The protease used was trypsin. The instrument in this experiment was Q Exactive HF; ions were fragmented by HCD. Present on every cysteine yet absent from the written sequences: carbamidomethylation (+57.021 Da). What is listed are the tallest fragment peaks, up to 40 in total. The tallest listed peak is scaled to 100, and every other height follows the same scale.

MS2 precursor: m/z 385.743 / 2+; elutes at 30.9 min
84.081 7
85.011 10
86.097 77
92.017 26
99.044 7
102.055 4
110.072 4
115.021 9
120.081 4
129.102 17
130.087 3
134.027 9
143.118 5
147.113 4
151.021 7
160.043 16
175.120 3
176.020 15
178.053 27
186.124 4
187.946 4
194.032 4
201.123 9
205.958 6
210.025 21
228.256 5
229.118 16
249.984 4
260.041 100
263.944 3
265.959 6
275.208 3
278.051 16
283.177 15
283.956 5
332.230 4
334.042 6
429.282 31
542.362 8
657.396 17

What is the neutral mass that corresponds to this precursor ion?
It comes to 769.471 Da, via (m/z − 1.00728) × 2.

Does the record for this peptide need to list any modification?
Modifications to report: none.

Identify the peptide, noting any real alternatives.
IDLPGKK
Probability correct: 0.99

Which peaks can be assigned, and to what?
84.081 is K-NH3 immonium, 86.097 is L/I immonium, 129.102 is y(1)-H2O+, 130.087 is y(1)-NH3+, 147.113 is y(1)+, 201.123 is a(2)+, 229.118 is b(2)+, 275.208 is y(2)+, 283.177 is int PGK, 332.230 is y(3)+, 429.282 is y(4)+, 542.362 is y(5)+, 657.396 is y(6)+